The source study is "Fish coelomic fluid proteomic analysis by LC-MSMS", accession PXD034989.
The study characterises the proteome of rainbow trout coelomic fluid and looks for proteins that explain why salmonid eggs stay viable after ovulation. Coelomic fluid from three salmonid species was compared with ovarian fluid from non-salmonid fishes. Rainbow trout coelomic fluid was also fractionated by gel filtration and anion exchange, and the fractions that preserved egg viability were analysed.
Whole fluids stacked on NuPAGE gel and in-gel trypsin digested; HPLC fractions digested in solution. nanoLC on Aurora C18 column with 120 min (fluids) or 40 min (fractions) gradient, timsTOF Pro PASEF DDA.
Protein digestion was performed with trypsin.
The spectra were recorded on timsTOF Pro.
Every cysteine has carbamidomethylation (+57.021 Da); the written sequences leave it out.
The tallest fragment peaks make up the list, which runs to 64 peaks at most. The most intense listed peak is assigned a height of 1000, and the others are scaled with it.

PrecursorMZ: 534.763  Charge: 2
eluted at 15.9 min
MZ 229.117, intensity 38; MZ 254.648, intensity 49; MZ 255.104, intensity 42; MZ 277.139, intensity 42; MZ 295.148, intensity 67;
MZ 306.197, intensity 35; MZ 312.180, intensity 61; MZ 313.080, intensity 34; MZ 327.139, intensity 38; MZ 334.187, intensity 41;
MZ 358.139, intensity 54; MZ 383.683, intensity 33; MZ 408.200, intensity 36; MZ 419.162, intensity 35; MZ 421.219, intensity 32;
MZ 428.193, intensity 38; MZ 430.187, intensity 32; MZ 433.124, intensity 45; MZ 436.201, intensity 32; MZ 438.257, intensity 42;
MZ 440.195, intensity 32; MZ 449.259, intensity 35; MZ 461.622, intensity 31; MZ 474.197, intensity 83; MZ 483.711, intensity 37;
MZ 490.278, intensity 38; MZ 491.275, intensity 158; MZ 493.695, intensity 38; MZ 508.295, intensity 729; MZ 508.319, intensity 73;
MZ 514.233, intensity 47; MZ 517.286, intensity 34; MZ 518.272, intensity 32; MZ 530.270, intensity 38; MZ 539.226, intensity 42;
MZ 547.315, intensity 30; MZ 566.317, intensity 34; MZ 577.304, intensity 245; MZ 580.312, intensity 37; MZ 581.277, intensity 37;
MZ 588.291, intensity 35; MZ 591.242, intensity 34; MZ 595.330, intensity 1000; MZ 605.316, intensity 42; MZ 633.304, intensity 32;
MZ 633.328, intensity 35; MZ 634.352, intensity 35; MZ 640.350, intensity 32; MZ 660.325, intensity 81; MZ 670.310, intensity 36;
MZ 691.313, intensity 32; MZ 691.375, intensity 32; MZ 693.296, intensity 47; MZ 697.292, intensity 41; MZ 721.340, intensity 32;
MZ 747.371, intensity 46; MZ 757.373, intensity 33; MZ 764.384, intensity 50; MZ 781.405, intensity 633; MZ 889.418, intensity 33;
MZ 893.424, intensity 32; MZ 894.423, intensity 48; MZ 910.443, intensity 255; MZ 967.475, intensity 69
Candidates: {"TGEWSPVHR": "99%"}
Mods: none | Molecular formula: C47H69N15O14 | Calculated mass: 1067.5148 Da | Intensity explained: 60% | Measured neutral mass: 1067.511 Da | Residues the ladder does not order: P6-V7
Peak annotations: 295.148 = y2-NH3, 312.180 = y2, 334.187 = internal-PVH, 421.219 = internal-SPVH, 474.197 = b4, 491.275 = y4-NH3, 508.295 = y4, 595.330 = y5, 764.384 = y6-NH3, 781.405 = y6, 893.424 = y7-NH3, 894.423 = b8, 910.443 = y7, 967.475 = y8